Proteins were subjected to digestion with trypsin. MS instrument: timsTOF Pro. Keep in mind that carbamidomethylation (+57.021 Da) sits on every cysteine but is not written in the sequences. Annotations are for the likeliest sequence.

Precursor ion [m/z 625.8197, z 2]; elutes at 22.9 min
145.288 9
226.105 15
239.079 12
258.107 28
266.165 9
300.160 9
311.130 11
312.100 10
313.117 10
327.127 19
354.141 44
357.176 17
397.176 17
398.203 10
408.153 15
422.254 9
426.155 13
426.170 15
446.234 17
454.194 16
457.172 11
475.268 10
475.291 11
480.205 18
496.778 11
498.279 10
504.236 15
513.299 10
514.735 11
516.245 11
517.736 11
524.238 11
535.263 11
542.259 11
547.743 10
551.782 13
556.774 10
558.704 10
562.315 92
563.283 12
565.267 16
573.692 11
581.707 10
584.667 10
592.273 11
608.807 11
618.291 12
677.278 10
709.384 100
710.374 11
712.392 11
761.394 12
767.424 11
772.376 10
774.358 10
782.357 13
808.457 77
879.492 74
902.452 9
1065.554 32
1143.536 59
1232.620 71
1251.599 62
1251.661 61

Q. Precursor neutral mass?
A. 1249.625 Da. Working: subtract the proton mass 1.00728 from the m/z, then multiply by 2.

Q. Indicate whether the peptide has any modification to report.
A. No modification to report.

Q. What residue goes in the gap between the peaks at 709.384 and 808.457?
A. The observed gap, 99.073, agrees with the residue mass of valine (V), 99.068.

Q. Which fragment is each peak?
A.
  475.291 y5
  562.315 y6 +S
  709.384 y7 +F
  808.457 y8 +V
  879.492 y9 +A
  1065.554 y11 +GE
  542.259 b6
  354.141 b4-H2O
  426.155 b5-NH3
  524.238 b6-H2O
  258.107 internal GEA
  357.176 internal GEAV

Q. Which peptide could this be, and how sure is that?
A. ANGEAVFSTGVAK
How sure: confident
Competing matches: none

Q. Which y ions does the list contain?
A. y5, y6, y7, y8, y9 and y11.

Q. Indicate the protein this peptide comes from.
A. TonB-dependent receptor (CA606_18735, A0A290MQ38), residues 47 to 59.

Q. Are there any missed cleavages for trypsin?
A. None were missed.